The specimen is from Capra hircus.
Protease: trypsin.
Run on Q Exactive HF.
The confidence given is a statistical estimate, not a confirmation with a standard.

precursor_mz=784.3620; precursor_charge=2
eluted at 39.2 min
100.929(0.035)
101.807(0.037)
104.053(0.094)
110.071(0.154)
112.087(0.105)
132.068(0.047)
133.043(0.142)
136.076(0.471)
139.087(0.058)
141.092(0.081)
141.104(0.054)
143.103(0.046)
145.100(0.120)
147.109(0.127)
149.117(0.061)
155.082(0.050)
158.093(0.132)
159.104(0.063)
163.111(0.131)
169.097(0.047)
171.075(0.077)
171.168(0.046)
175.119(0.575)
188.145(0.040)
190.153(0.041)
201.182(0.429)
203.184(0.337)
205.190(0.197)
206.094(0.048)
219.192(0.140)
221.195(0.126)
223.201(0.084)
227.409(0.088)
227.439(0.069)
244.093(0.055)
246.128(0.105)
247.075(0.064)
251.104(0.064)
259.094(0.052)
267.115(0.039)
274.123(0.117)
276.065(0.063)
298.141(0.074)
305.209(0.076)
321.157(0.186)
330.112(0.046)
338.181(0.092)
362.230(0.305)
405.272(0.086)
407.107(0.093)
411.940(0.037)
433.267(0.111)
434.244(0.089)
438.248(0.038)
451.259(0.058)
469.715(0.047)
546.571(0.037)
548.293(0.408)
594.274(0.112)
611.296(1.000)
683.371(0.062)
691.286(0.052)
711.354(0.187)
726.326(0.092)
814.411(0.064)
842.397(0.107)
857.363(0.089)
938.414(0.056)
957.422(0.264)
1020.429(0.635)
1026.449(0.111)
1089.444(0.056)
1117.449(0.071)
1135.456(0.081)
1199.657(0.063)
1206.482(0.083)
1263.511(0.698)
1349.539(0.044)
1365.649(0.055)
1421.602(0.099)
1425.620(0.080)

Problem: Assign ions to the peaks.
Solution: 175.119 y1 +R | 338.181 y2 +Y | 451.259 y3 +L | 611.296 y4 +C[Carbamidomethyl] | 726.326 y5 +D | 857.363 y6 +M | 1020.429 y7 +Y | 1135.456 y8 +D | 1206.482 y9 +A | 362.230 b1 +[iTRAQ8plex]-G | 433.267 b2 +A | 548.293 b3 +D | 711.354 b4 +Y | 842.397 b5 +M | 957.422 b6 +D | 1117.449 b7 +C[Carbamidomethyl] | 158.093 y1-NH3 | 321.157 y2-NH3 | 434.244 y3-NH3 | 594.274 y4-NH3 | 405.272 a2 | 247.075 int MD | 274.123 int C[Carbamidomethyl]L | 276.065 int DC[Carbamidomethyl] | 104.053 Imm-M | 112.087 Imm-R-NH3 | 133.043 Imm-C(cam) | 136.076 Imm-Y | 305.209 cleaved tag

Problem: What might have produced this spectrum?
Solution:
* [iTRAQ8plex]-GADYMDC[Carbamidomethyl]LYR | 0.99

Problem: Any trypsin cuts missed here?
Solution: None were missed.

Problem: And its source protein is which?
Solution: Cullin-2 (CUL2, A0A452EDL2), residues 97 to 106; number of other genes with the same peptide: 1.

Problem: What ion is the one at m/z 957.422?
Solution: The peak at m/z 957.422 is b6: the first 6 residues (GADYMD), charge 1+.